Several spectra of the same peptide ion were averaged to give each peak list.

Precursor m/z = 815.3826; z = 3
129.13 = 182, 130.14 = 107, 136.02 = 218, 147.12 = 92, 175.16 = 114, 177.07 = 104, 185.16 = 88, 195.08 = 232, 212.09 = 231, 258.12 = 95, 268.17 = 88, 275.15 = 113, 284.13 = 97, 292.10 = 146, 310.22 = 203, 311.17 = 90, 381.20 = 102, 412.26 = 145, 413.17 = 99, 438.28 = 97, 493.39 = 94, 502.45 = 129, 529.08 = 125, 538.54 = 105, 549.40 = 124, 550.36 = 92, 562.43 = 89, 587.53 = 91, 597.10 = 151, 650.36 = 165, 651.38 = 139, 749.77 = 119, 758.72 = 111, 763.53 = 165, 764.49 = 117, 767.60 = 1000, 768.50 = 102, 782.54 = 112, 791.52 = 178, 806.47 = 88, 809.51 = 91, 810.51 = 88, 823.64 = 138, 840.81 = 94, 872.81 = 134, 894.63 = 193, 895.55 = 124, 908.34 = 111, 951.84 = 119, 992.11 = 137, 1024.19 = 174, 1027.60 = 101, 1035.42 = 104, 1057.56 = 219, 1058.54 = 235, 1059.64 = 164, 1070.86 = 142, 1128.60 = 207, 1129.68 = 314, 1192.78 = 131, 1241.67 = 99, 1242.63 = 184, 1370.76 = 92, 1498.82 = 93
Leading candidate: NPDAGSSAVM(ox)GAQ(deam)IAYMITHHQK (85%); else NPDAGSSAVM(ox)GAQIAYMITHHQ(deam)K (10%)
Molecular formula: C103H162N30O35S2; Stretches of unproven order: N1-P2, D3-A4, G5-S7, H21-Q22
Interpreted peaks under the best match:
129.13 y1-H2O
136.02 immonium Y
147.12 y1
195.08 b2-NH3
212.09 b2
275.15 y2 or y4^2
381.20 b4-NH3
412.26 y3
493.39 b11-H2O^2
502.45 b11^2
549.40 y4
650.36 y5
749.77 y13^2
763.53 y6
809.51 parent-H2O^3
823.64 y14^2
872.81 y15^2
894.63 y7
895.55 y7 13C
908.34 y16^2
1024.19 y19^2
1057.56 y8
1128.60 y9
1241.67 y10
1370.76 y11
1498.82 y13

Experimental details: This sample is of Zea mays origin. Fragmentation type: HCD. Fragment m/z values are accurate only to about 0.5.